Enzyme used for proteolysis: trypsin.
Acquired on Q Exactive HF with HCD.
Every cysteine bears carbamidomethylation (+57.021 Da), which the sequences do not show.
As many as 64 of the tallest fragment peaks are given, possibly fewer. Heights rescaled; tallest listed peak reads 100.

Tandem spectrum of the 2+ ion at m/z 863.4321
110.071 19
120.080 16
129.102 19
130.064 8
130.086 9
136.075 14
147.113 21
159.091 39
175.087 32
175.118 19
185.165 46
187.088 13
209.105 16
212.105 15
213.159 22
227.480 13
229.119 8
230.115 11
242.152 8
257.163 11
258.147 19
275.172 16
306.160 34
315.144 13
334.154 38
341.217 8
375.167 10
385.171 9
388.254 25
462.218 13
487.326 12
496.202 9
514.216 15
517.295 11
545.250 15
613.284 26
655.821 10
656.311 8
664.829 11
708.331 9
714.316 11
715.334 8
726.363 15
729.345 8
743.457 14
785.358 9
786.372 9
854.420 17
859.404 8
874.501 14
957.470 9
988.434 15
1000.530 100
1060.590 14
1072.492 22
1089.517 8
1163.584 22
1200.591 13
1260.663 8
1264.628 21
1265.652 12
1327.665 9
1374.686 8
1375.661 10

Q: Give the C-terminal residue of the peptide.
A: Lysine, written K.

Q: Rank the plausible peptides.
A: FWQTYPSAEEVLQK [very high]

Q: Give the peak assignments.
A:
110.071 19 unknown
120.080 16 F immonium
129.102 19 y1-H2O
130.064 8 unknown
130.086 9 y1-NH3
136.075 14 Y immonium
147.113 21 y1
159.091 39 W immonium
175.087 32 unknown
175.118 19 unknown
185.165 46 internal VL-CO
187.088 13 unknown
209.105 16 unknown
212.105 15 internal QT-H2O
213.159 22 internal VL
227.480 13 unknown
229.119 8 internal EV
230.115 11 internal QT
242.152 8 internal LQ
257.163 11 y2-H2O
258.147 19 y2-NH3
275.172 16 y2
306.160 34 a2
315.144 13 internal WQ
334.154 38 b2
341.217 8 internal VLQ
375.167 10 unknown
385.171 9 internal PSAE
388.254 25 y3
462.218 13 b3
487.326 12 y4
496.202 9 unknown
514.216 15 internal PSAEE
517.295 11 unknown
545.250 15 b4-H2O
613.284 26 internal PSAEEV
655.821 10 unknown
656.311 8 unknown
664.829 11 unknown
708.331 9 unknown
714.316 11 unknown
715.334 8 unknown
726.363 15 unknown
729.345 8 unknown
743.457 14 unknown
785.358 9 unknown
786.372 9 unknown
854.420 17 prec-H2O^2
859.404 8 unknown
874.501 14 unknown
957.470 9 unknown
988.434 15 unknown
1000.530 100 y9
1060.590 14 unknown
1072.492 22 unknown
1089.517 8 unknown
1163.584 22 y10
1200.591 13 unknown
1260.663 8 unknown
1264.628 21 y11
1265.652 12 unknown
1327.665 9 unknown
1374.686 8 y12-H2O
1375.661 10 y12-NH3

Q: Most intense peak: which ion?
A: It is y9 at m/z 1000.530: the last 9 residues (PSAEEVLQK), charge 1+.

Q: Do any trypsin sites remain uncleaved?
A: The peptide contains none.

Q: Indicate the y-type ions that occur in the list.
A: y1, y2, y3, y4, y9, y10 and y11.